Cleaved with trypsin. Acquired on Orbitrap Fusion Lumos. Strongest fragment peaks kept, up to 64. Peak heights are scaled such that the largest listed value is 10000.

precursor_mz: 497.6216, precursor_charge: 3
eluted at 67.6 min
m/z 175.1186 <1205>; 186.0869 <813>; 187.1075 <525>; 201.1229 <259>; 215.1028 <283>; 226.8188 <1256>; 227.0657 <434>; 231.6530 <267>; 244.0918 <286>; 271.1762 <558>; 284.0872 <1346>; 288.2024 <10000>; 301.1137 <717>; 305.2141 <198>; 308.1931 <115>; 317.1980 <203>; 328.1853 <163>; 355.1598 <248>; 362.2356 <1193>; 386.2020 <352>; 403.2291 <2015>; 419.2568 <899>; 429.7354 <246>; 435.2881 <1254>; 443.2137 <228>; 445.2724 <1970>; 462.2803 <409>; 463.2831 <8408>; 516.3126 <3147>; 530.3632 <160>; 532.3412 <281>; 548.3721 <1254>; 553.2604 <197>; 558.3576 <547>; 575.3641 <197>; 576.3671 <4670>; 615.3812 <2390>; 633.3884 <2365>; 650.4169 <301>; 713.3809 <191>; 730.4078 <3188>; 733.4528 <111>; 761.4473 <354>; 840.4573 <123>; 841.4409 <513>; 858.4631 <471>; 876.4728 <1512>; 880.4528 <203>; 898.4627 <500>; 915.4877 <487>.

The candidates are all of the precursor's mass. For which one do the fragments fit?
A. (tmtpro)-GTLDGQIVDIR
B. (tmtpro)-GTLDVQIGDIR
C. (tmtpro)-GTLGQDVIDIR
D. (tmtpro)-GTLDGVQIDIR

Final answer: C, (tmtpro)-GTLGQDVIDIR. How many b and y ions does each candidate match? 10 for A, 7 for B, 16 for C and 8 for D.

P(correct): 99%
Fragment ions:
175.1186	y1
186.0869	internal GQ
187.1075	internal DV-CO
215.1028	internal DV
244.0918	internal QD
271.1762	y2-NH3
288.2024	y2
301.1137	internal GQD
305.2141	cleaved tag
308.1931	y5++
328.1853	internal DVI
362.2356	b1
386.2020	y3-NH3
403.2291	y3
429.7354	y7++
435.2881	a2
443.2137	internal DVID
445.2724	b2-H2O
463.2831	b2
516.3126	y4
548.3721	a3
558.3576	b3-H2O
576.3671	b3
615.3812	y5
633.3884	b4
713.3809	y6-NH3
730.4078	y6
733.4528	a5
761.4473	b5
840.4573	y7-H2O
841.4409	y7-NH3
858.4631	y7
876.4728	b6
898.4627	y8-NH3
915.4877	y8